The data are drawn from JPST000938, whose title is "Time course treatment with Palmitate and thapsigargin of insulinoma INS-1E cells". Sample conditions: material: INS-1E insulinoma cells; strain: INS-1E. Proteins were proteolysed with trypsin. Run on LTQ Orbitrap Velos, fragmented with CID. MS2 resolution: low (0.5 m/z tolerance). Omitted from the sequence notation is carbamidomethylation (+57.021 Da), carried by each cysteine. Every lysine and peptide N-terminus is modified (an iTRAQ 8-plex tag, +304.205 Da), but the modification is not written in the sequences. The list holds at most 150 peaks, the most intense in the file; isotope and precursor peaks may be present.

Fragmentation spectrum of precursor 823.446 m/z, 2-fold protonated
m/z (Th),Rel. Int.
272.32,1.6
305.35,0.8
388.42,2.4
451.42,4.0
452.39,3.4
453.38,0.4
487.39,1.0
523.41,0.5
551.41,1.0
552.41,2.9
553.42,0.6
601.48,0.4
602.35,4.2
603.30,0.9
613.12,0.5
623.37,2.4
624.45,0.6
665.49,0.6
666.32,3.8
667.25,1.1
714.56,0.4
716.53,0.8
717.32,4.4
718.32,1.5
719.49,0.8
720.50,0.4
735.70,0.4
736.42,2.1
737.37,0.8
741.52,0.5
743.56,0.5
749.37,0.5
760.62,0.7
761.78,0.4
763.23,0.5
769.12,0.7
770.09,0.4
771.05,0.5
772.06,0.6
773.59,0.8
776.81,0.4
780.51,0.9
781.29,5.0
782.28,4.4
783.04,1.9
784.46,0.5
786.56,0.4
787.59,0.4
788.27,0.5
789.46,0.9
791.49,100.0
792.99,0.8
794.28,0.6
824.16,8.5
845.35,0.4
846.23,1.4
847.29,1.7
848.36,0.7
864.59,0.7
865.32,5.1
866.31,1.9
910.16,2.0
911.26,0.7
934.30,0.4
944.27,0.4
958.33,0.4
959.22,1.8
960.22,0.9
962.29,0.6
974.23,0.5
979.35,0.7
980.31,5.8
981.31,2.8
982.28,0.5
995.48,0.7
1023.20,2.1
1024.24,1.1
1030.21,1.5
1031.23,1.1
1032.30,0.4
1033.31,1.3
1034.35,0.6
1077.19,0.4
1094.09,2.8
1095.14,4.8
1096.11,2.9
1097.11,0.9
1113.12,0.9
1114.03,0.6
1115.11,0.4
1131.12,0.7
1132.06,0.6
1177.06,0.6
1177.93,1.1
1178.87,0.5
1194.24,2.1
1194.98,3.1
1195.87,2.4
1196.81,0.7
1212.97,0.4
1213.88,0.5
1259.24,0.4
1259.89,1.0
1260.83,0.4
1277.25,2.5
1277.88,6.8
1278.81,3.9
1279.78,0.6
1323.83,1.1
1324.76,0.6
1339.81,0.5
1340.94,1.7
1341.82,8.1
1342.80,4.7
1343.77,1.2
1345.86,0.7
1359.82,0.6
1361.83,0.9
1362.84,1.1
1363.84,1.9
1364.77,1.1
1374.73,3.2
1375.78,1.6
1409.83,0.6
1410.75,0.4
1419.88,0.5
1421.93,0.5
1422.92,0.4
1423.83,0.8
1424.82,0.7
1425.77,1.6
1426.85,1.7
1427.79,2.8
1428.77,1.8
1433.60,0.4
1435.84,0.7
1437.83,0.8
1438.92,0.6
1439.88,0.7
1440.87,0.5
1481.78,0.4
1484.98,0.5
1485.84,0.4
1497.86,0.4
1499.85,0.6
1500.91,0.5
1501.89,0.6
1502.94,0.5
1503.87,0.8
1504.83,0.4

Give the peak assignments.
y1 at 451.42 | y2 at 552.41 | y3 at 623.37 | y4 at 736.42 | y5 at 865.32 | b3 at 666.32 | b4 at 781.29 | y2 M+1 at 553.42 | y3 M+1 at 624.45 | b3 M+1 at 667.25 | y4 M+1 at 737.37 | y5 M+1 at 866.31

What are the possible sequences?
M[+15.9949]VDDELATK, 0.99